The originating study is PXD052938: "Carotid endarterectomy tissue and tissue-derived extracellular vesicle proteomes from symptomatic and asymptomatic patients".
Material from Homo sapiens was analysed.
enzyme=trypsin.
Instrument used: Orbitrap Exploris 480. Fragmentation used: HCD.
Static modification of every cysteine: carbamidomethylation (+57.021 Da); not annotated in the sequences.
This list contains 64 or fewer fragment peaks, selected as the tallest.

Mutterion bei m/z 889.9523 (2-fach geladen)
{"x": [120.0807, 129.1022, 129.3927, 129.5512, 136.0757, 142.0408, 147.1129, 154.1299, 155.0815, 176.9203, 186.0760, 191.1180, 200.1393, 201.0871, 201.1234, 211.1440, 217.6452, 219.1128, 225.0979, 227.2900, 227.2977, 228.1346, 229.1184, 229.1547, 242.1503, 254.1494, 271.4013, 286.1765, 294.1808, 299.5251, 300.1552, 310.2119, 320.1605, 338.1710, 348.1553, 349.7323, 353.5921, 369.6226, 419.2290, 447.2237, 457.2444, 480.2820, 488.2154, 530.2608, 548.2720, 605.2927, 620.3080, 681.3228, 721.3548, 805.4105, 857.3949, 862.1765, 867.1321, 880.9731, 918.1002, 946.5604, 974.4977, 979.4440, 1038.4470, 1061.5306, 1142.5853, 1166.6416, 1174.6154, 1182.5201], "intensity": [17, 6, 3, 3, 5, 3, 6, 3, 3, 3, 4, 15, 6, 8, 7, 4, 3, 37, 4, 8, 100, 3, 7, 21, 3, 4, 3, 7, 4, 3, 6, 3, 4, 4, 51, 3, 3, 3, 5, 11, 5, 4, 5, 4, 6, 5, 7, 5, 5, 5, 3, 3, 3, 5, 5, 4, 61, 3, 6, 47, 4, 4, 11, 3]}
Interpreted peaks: 147.11: y1 +K; 294.18: y2 +F; 457.24: y3 +Y; 620.31: y4 +Y; 721.35: y5 +T; 974.50: y8 +PGV; 1061.53: y9 +S; 1174.62: y10 +L; 219.11: b2 +FA; 348.16: b3 +E; 447.22: b4 +V; 548.27: b5 +T; 605.29: b6 +G; 805.41: b8 +LS; 129.10: y1-H2O; 530.26: b5-H2O; 191.12: a2; 320.16: a3; 419.23: a4; 155.08: internal-PG; 201.09: internal-AE; 201.12: internal-VT; 229.12: internal-EV; 254.15: internal-PGV; 300.16: internal-AEV; 681.32: internal-PGVTYY; 120.08: F immonium; 136.08: Y immonium
Call: FAEVTGLSPGVTYYFK [very high, 99%]
Modified residues: none
Elemental formula: C86H123N17O24
Calculated mass: 1777.8927 Da
Mass error: -1.5 ppm
Explained intensity: 58%
Measured neutral mass: 1777.890 Da
Specificity: one end was not made by the enzyme
Order taken from the database: F1-A2, P9-V11